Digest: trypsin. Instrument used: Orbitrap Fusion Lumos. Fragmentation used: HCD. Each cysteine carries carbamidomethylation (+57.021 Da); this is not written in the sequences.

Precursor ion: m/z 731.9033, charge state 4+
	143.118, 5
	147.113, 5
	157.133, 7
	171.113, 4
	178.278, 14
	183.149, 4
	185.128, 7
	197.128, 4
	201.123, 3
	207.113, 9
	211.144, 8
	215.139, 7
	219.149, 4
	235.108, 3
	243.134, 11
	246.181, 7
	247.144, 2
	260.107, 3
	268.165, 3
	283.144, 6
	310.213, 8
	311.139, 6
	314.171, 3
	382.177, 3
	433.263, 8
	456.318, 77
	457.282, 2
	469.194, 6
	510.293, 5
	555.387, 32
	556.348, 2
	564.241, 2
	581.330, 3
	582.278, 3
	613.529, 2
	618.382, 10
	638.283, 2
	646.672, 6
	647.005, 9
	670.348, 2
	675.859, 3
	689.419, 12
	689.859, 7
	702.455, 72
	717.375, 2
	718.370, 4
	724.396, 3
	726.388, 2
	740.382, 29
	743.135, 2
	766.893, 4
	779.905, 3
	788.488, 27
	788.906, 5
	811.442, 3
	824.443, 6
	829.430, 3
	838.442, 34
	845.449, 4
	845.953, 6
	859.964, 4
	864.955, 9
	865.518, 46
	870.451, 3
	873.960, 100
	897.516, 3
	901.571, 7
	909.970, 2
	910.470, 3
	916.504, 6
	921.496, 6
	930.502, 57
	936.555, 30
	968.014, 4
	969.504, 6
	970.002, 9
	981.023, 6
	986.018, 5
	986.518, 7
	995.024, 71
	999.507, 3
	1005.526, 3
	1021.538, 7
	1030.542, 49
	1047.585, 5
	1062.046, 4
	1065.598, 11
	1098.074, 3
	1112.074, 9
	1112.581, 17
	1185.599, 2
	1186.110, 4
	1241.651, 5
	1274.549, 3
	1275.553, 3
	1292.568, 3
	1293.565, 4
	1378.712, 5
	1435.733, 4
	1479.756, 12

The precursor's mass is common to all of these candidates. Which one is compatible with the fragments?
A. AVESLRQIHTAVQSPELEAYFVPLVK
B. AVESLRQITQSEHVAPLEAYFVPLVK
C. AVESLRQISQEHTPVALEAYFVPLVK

Answer: C
Matches (b and y ions) = 18 for A, 19 for B and 24 for C.

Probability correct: 99%
Matched peaks: 143.118 -> a2+, 147.113 -> y1+, 157.133 -> internal-AL-CO, 171.113 -> b2+, 183.149 -> internal-PL-CO, 185.128 -> internal-AL, 197.128 -> internal-PV, 201.123 -> internal-SL, 207.113 -> internal-AY-CO, 211.144 -> internal-PL, 215.139 -> internal-LE-CO, 219.149 -> internal-FV-CO, 235.108 -> internal-AY, 243.134 -> internal-LE, 246.181 -> y2+, 247.144 -> internal-FV, 268.165 -> internal-PVA, 283.144 -> internal-YF-CO, 310.213 -> internal-VPL, 311.139 -> internal-YF, 314.171 -> internal-ALE, 382.177 -> internal-AYF, 433.263 -> y7++, 456.318 -> y4+, 457.282 -> internal-FVPL, 510.293 -> internal-PVALE, 555.387 -> y5+, 581.330 -> y10-NH3++, 689.859 -> b12++, 702.455 -> y6+, 740.382 -> b13++, 779.905 -> b14-H2O++, 788.906 -> b14++, 829.430 -> b15-H2O++, 838.442 -> b15++, 864.955 -> b16-H2O++, 865.518 -> y7+, 873.960 -> b16++, 897.516 -> b8+, 921.496 -> b17-H2O++, 930.502 -> b17++, 936.555 -> y8+, 986.018 -> b18-H2O++, 986.518 -> b18-NH3++, 995.024 -> b18++, 1021.538 -> b19-H2O++, 1030.542 -> b19++, 1047.585 -> y9-H2O+, 1065.598 -> y9+, 1112.074 -> b20++, 1112.581 -> b20++ isotope, 1185.599 -> b21++, 1186.110 -> b21++ isotope, 1241.651 -> b11+, 1378.712 -> b12+, 1479.756 -> b13+